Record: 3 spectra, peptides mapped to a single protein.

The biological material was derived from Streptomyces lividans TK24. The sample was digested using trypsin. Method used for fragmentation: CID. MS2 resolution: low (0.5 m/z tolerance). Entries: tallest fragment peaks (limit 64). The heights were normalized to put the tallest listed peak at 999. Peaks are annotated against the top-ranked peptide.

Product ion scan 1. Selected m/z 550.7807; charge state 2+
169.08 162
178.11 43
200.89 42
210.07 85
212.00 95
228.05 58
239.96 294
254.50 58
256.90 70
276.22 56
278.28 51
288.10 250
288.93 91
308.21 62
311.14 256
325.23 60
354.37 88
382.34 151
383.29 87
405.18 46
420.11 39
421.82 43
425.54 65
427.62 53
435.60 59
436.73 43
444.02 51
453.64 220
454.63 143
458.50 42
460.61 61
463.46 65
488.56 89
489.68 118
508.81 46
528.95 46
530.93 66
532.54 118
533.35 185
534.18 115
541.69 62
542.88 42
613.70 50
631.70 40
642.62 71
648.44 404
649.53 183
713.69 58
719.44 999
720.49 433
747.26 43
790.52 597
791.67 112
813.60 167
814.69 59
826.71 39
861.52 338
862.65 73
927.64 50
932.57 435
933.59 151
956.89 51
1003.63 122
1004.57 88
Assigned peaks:
288.10: y_2+
488.56: y_4+
648.44: y_5+
719.44: y_6+
790.52: y_7+
861.52: y_8+
932.57: y_9+
1003.63: y_10+
169.08: b_2+
311.14: b_4+
382.34: b_5+
813.60: b_9+
649.53: y_5+ M+1
720.49: y_6+ M+1
791.67: y_7+ M+1
814.69: b_9+ M+1
862.65: y_8+ M+1
933.59: y_9+ M+1
1004.57: y_10+ M+1
Ranking:
1) PAAAAAC[+57.0215]AELR (confidence 0.99)

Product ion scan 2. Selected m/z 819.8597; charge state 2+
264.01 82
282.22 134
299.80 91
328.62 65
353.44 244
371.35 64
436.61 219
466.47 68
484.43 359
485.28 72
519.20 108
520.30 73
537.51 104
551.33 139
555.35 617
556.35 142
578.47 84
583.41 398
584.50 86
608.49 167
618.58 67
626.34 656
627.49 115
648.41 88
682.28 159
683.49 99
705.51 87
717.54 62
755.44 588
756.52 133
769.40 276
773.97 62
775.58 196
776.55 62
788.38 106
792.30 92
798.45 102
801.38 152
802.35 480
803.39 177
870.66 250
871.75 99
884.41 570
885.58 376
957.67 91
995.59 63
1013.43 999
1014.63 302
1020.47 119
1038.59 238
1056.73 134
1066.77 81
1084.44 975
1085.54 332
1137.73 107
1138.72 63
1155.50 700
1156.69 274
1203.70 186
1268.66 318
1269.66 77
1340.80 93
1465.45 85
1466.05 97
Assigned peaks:
583.41: y_4+
682.28: y_5+
769.40: y_6+
884.41: y_7+
1013.43: y_8+
1084.44: y_9+
1155.50: y_10+
578.47: y_10++
1268.66: y_11+
371.35: b_4+
484.43: b_5+
555.35: b_6+
626.34: b_7+
755.44: b_8+
1203.70: b_12+
995.59: y_8-H2O+
282.22: b_3-H2O+
466.47: b_5-H2O+
1038.59: b_11-H2O+
485.28: b_5+ M+1
556.35: b_6+ M+1
584.50: y_4+ M+1
627.49: b_7+ M+1
756.52: b_8+ M+1
885.58: y_7+ M+1
1014.63: y_8+ M+1
1085.54: y_9+ M+1
1156.69: y_10+ M+1
1269.66: y_11+ M+1
Ranking:
1) DPSALAAEDSVM[+15.9949]C[+57.0215]TR (confidence 0.99)

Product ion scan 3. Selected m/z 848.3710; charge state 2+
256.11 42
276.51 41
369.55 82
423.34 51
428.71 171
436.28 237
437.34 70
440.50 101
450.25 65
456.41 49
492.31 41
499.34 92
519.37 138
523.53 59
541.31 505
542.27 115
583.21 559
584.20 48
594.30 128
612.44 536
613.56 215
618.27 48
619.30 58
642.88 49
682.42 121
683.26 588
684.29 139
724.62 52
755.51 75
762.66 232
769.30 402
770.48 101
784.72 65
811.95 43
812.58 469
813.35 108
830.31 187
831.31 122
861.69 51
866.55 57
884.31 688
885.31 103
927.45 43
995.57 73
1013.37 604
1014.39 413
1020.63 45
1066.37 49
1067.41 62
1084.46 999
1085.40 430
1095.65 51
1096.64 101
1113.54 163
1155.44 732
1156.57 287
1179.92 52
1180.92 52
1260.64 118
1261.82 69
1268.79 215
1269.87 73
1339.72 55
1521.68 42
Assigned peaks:
436.28: y_3+
583.21: y_4+
682.42: y_5+
769.30: y_6+
884.31: y_7+
1013.37: y_8+
1084.46: y_9+
1155.44: y_10+
1268.79: y_11+
1339.72: y_12+
762.66: y_14++
541.31: b_6+
612.44: b_7+
683.26: b_8+
812.58: b_9+
927.45: b_10+
1113.54: b_12+
1260.64: b_13+
1521.68: b_15+
995.57: y_8-H2O+
1066.37: y_9-H2O+
1067.41: y_9-NH3+
594.30: b_7-H2O+
1095.65: b_12-H2O+
437.34: y_3+ M+1
542.27: b_6+ M+1
613.56: b_7+ M+1
684.29: b_8+ M+1
770.48: y_6+ M+1
885.31: y_7+ M+1
1085.40: y_9+ M+1
1156.57: y_10+ M+1
1261.82: b_13+ M+1
1269.87: y_11+ M+1
Ranking:
1) GDPSALAAEDSVM[+15.9949]C[+57.0215]TR (confidence 0.99)

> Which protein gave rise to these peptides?
Protease inhibitor (sti1, P61153).

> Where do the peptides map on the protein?
PAAAAACAELR (75-85), GDPSALAAEDSVMCTR (89-104), DPSALAAEDSVMCTR (90-104).

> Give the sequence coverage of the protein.
Sequence coverage: 27/144 residues, 19%.